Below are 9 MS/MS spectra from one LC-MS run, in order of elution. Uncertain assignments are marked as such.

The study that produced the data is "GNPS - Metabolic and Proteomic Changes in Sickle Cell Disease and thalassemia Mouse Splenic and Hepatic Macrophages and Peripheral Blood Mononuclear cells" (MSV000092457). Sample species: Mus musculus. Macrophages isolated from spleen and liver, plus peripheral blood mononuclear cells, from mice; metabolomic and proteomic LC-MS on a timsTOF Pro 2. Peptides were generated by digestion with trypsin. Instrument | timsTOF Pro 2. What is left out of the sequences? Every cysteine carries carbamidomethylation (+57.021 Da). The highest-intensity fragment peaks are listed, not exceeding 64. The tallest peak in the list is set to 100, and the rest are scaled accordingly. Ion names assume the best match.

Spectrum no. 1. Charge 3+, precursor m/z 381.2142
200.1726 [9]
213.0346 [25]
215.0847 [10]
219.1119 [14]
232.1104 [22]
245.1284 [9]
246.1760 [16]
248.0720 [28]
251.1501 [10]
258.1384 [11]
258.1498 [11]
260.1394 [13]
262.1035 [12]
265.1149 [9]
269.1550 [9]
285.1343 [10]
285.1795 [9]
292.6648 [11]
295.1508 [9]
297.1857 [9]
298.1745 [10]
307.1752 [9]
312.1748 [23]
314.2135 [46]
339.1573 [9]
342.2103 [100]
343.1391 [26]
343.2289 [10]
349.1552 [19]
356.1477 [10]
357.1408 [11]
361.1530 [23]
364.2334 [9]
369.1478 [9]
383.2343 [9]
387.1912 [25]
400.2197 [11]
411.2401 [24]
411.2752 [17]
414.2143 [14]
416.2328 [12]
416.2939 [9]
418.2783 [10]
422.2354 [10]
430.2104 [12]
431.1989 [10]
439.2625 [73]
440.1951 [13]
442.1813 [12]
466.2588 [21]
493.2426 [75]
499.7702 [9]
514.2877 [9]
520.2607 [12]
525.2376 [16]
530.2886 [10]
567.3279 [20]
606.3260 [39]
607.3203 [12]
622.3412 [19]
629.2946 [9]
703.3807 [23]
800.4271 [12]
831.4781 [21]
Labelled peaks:
a2+	200.1726
y2+	246.1760
y5-NH3++	295.1508
int PLS	298.1745
b4+	342.2103
int LSC-H2O	343.1391
int LSC	361.1530
b5-NH3+	422.2354
b5+	439.2625
y4+	493.2426
y5+	606.3260
y6+	703.3807
y7+	800.4271
Possible sequences:
  KVGGPPLSCVK [highly likely, 90%]
Mass error: -10.3 ppm | Source protein: Lactotransferrin (Ltf, P08071)

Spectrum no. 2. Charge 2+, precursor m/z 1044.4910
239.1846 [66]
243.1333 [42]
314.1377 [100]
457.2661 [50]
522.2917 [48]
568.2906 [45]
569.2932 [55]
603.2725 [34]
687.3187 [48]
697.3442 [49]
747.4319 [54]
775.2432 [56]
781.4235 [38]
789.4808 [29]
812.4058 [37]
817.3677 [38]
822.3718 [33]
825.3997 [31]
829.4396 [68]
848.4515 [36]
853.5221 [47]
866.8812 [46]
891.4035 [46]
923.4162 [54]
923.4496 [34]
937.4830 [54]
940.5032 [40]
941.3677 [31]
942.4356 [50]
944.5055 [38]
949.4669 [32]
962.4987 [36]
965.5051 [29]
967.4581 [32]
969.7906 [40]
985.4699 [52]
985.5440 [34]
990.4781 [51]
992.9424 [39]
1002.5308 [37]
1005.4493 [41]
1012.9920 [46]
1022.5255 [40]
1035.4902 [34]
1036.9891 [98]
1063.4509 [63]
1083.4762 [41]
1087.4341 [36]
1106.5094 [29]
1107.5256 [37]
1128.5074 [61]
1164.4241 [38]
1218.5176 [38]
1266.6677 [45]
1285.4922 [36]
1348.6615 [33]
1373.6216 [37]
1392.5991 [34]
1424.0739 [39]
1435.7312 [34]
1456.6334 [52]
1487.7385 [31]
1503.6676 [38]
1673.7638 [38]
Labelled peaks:
b2+	243.1333
b4+	457.2661
b5-H2O+	568.2906
y12++	687.3187
b6-H2O+	697.3442
b7+	812.4058
y15++	866.8812
y16++	923.4162
precursor-H2O++	1035.4902
y12+	1373.6216
Possible sequences:
  EIITEEPSEEEADM[+15.9949]PKPK [highly likely, 90%]
Mass error: +2.8 ppm | Source protein: Nucleolar RNA helicase 2 (Ddx21, Q9JIK5)

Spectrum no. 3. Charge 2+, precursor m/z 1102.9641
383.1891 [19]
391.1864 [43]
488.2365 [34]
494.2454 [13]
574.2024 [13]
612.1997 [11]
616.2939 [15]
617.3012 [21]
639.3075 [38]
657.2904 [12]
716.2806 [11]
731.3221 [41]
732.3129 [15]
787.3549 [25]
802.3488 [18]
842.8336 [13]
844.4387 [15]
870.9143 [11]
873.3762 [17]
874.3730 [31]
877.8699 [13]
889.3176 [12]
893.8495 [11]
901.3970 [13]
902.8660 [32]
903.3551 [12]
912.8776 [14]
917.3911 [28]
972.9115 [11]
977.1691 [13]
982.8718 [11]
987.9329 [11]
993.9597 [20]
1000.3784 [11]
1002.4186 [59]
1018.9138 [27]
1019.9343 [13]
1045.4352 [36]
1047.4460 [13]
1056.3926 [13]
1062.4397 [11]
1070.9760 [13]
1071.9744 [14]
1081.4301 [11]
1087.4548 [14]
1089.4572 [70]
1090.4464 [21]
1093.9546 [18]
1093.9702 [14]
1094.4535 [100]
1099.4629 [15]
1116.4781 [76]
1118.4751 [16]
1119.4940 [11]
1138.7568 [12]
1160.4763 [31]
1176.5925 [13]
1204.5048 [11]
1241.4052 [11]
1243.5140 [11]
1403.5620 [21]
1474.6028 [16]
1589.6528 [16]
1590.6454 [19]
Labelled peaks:
b4-H2O+	383.1891
y3+	391.1864
b5+	488.2365
b6+	616.2939
y5+	639.3075
b7+	731.3221
b8+	802.3488
y7+	873.3762
y16-H2O++	893.8495
y16++	902.8660
b9+	917.3911
y8+	1002.4186
b10+	1045.4352
y9+	1089.4572
precursor-H2O++	1093.9546
precursor-NH3++	1094.4535
b11-NH3+	1099.4629
b11+	1116.4781
y10+	1160.4763
y12+	1403.5620
y13+	1474.6028
y14+	1589.6528
y14+ iso1	1590.6454
Possible sequences:
  GLTESQDADQASESM[+15.9949]FTSER [almost certain, 99%]
Mass error: -1.8 ppm | Source protein: 18S rRNA (guanine-N(7))-methyltransferase (Bud23, Q9CY21)

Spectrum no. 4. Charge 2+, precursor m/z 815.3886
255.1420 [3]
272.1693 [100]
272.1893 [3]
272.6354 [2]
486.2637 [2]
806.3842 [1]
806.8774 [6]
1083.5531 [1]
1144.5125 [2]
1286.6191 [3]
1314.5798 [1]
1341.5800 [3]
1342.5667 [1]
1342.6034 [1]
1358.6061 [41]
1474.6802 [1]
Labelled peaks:
y2-NH3+	255.1420
y2+	272.1693
b4+	486.2637
precursor-H2O++	806.3842
precursor-NH3++	806.8774
b9+	1083.5531
y9+	1144.5125
b11-NH3+	1341.5800
b11+	1358.6061
Possible sequences:
  RSLEYYTVACDPR [highly likely, 90%]
Mass error: +0.6 ppm

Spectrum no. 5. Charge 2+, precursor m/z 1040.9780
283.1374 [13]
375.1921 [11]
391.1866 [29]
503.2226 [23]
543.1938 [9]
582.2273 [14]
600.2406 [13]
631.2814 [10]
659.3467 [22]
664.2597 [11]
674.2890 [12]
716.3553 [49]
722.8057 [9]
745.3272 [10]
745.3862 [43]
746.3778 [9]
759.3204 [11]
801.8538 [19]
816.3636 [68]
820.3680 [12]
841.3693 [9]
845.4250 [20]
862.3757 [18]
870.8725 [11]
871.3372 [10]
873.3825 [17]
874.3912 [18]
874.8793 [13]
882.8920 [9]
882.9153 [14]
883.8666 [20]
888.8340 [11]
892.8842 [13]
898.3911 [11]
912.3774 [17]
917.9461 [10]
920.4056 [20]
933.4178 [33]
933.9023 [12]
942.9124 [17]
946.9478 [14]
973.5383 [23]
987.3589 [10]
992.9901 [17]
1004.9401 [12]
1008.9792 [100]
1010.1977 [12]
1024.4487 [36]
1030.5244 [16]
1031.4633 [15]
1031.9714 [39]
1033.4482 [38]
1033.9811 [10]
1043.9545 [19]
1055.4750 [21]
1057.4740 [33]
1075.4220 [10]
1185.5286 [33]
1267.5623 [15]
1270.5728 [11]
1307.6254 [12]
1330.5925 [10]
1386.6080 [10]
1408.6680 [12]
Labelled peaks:
y3+	391.1866
b12-H2O++	674.2890
y6+	716.3553
b8-NH3+	871.3372
precursor-CH4SO++	1008.9792
precursor-H2O++	1031.9714
y12+	1307.6254
y13+	1408.6680
Possible sequences:
  [+42.0106]-M[+15.9949]KPEETGGSVYQPLDESR [about even, 60%]

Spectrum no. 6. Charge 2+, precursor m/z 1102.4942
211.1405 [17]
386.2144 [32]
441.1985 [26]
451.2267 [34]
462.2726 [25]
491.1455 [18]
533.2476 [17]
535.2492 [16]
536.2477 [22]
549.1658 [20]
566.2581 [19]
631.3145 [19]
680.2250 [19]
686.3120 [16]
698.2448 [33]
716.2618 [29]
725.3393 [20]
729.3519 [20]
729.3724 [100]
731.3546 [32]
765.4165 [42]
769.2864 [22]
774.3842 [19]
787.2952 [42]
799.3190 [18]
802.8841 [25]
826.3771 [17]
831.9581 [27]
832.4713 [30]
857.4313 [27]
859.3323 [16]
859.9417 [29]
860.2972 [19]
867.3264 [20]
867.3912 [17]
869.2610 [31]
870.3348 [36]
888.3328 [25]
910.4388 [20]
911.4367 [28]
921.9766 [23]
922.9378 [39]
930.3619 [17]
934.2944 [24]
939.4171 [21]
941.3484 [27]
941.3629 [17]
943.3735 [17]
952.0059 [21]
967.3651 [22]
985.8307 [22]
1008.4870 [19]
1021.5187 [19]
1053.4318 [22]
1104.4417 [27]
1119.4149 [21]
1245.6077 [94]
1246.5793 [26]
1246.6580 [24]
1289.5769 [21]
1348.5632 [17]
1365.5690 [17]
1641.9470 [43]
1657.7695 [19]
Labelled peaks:
b4+	491.1455
y4+	533.2476
b7-H2O+	698.2448
b7+	716.2618
y6+	729.3724
b8-H2O+	769.2864
b8+	787.2952
y7+	857.4313
b9-H2O+	870.3348
b10-H2O+	941.3629
y10+	1245.6077
Possible sequences:
  [+42.0106]-M[+15.9949]EGDGPAATAPQYQPVCPTR [highly likely, 90%]
Mass error: +2.9 ppm | Source protein: Protein N-terminal glutamine amidohydrolase (Ntaq1, Q80WB5)

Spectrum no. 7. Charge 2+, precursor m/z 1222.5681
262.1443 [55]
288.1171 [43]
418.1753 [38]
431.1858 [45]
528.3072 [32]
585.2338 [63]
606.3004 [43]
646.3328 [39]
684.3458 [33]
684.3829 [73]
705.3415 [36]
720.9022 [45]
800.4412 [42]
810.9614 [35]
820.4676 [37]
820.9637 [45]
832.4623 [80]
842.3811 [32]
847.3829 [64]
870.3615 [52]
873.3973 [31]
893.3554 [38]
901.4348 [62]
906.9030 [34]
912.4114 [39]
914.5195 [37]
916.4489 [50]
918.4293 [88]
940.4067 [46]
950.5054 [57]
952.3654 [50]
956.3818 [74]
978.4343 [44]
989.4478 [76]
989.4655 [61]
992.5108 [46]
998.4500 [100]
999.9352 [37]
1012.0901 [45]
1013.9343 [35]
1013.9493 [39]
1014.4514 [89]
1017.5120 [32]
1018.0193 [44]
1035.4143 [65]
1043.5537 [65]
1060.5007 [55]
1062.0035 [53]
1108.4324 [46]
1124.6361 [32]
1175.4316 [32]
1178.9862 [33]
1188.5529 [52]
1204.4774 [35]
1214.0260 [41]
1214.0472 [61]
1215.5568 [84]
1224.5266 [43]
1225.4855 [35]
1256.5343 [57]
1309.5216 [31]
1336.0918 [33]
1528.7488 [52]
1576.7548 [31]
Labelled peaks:
b7+	684.3458
y8+	847.3829
y9+	918.4293
y10+	989.4655
y11+	1060.5007
y12+	1188.5529
precursor-NH3++	1214.0472
Possible sequences:
  LGLGLDDESNNQQAAATQSPGDSR [highly likely, 90%]
Mass error: +0.2 ppm | Source protein: Histone acetyltransferase p300 (Ep300, B2RWS6)

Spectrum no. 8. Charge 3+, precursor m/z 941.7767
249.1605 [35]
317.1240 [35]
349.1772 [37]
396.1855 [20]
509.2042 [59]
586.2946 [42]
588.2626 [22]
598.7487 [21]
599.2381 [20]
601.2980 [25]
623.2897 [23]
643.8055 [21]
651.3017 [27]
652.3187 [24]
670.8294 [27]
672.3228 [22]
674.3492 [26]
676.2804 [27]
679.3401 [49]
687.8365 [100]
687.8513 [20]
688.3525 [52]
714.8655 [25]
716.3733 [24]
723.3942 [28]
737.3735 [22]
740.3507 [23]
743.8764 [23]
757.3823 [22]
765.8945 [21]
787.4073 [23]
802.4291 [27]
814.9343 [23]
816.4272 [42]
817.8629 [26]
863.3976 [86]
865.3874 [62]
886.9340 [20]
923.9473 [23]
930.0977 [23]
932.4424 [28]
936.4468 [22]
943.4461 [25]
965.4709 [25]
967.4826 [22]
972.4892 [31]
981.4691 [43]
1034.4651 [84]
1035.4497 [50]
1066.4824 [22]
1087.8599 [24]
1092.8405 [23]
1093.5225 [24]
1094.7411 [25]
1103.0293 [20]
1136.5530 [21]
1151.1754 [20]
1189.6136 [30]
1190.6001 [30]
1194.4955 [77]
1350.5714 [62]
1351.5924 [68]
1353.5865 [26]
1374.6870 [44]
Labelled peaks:
y3+	349.1772
y4+	509.2042
b11-H2O++	586.2946
b12-NH3++	643.8055
b12++	652.3187
b13-NH3++	679.3401
b13++	687.8365
b14++	737.3735
b15-NH3++	757.3823
b15++	765.8945
y16++	817.8629
y8+	863.3976
b17-NH3++	886.9340
b18++	923.9473
y10+	1034.4651
b11+	1189.6136
y11+	1194.4955
y13+	1350.5714
b13+	1374.6870
Possible sequences:
  GLNTFLHTSFANAVGVCGNPSGLCSDK [highly likely, 90%]
Mass error: -1.2 ppm

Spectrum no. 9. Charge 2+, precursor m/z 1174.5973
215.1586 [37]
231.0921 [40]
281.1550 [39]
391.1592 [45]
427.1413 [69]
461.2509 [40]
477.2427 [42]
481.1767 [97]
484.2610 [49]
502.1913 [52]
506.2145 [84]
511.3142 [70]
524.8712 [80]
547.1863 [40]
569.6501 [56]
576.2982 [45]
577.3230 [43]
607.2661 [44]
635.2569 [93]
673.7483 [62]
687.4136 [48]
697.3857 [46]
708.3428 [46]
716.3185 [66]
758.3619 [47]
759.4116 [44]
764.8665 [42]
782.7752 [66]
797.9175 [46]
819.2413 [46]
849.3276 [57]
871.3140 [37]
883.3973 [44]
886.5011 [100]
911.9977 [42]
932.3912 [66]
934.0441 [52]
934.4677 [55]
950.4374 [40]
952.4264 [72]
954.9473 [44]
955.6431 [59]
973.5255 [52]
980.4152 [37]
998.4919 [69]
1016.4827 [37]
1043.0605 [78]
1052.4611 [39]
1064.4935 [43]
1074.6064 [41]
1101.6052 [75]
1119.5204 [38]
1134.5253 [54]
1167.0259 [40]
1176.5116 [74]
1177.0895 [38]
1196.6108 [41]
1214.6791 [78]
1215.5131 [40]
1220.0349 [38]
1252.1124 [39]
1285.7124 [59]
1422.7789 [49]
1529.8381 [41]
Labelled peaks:
b5+	506.2145
b6+	635.2569
b7-H2O+	716.3185
y8+	886.5011
b9-H2O+	932.3912
y10+	1101.6052
b11+	1134.5253
y11+	1214.6791
y12+	1285.7124
Possible sequences:
  SAFEAEVSEIAISQAEVDLALR [highly likely, 90%]
Mass error: -4.5 ppm | Source protein: Aldehyde dehydrogenase family 3 member B1 (Aldh3b1, Q80VQ0)